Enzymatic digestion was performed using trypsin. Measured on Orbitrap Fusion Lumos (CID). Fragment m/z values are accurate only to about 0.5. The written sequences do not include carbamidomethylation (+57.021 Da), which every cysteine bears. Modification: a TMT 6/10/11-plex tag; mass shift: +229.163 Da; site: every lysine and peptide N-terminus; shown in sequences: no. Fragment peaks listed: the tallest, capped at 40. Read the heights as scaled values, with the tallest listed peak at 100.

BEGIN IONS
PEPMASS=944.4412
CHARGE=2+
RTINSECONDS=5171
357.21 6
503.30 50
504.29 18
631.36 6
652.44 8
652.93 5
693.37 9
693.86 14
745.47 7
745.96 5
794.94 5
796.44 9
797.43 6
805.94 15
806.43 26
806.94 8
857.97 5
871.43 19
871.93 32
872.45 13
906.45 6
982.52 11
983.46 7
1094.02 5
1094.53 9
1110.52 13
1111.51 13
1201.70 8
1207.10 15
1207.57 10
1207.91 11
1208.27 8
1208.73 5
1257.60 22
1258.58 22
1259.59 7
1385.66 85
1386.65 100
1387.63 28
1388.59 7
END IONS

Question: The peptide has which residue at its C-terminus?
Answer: Glutamine, i.e. Q.

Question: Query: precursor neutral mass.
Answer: The calculation (m/z − 1.00728) × 2 returns 1886.868 Da.

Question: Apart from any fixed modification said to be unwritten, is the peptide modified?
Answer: No, there is none to report.

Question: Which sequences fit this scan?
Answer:
- HWNEWGAFQPQMQ (99%)

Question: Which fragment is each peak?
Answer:
503.30,y4
504.29,y4 M+1
631.36,y5
693.37,b9 2+
796.44,b4
797.43,b4 M+1
805.94,b11 2+
871.43,b12 2+
906.45,y8
982.52,b5
983.46,b5 M+1
1110.52,b7
1257.60,b8
1385.66,b9

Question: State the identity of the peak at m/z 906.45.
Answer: The m/z 906.45 peak is y8, meaning the last 8 residues (GAFQPQMQ), charge 1+.

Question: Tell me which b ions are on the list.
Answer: b4, b5, b7, b8, b9, b11 and b12.

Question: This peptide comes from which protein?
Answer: Beta-crystallin B1 (CRYBB1, P53674, Homo sapiens), residues 215 to 227; number of other genes with the same peptide: 1.